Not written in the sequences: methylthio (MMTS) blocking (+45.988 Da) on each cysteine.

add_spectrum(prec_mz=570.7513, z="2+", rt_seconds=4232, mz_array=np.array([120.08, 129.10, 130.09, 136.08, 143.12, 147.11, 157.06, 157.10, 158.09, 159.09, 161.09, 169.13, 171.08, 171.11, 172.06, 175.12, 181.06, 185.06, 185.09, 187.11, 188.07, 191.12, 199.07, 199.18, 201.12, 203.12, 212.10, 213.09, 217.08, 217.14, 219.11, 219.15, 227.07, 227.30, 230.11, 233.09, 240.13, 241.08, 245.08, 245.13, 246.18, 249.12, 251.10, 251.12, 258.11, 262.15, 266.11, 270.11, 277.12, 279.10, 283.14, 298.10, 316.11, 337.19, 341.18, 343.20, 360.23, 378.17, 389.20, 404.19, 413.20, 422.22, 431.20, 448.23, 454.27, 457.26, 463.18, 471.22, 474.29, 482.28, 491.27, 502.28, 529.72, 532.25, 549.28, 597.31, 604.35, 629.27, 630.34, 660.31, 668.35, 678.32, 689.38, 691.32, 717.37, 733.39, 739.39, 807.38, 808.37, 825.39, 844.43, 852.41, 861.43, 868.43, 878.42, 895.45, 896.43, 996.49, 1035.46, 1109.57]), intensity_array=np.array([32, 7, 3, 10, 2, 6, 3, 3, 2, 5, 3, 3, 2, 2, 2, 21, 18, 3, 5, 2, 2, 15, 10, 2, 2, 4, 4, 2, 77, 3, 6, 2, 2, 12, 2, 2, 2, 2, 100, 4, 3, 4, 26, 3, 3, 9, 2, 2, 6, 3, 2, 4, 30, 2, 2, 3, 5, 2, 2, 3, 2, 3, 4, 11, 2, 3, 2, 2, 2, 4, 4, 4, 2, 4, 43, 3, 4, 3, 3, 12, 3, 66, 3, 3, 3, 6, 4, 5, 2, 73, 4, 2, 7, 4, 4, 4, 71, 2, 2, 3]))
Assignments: y1 175.12 | y2 262.15 | y3 448.23 | y4 549.28 | y5 678.32 | y6 825.39 | y6^2 413.20 | y7 896.43 | b2 245.08 | b3 316.11 | b4 463.18 | y1-NH3 158.09 | y2-NH3 245.13 | y3-NH3 431.20 | y4-NH3 532.25 | y5-H2O 660.31 | y6-H2O 807.38 | y6-NH3 808.37 | y6-H2O^2 404.19 | y7-H2O 878.42 | b2-H2O 227.07 | b3-H2O 298.10 | a2 217.08 | internal AF-CO 191.12 | internal AF 219.11 | internal FE-CO 249.12 | internal FE 277.12 | internal FET 378.17 | imm F 120.08 | imm W 159.09
Putative IDs: {"DEAFETWSR": "high, 99%"}
PTMs: none; Calculated mass: 1139.4884 Da; Precursor error: -0.3 ppm; Share of listed intensity explained: 70%; Bond coverage: 7 of 8; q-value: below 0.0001; Neutral mass: 1139.488 Da; Residues the ladder does not order: D1-E2

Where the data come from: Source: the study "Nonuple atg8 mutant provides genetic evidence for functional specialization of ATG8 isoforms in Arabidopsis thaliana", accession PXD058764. Organism of origin: Arabidopsis thaliana. Experimental condition: strain: Col-0; material: seedlings, 7-day-old; extract: streptavidin pull-down of biotinylated proteins, on-bead trypsin digest. Cleaved with trypsin. These are HCD spectra acquired on Orbitrap Exploris 480.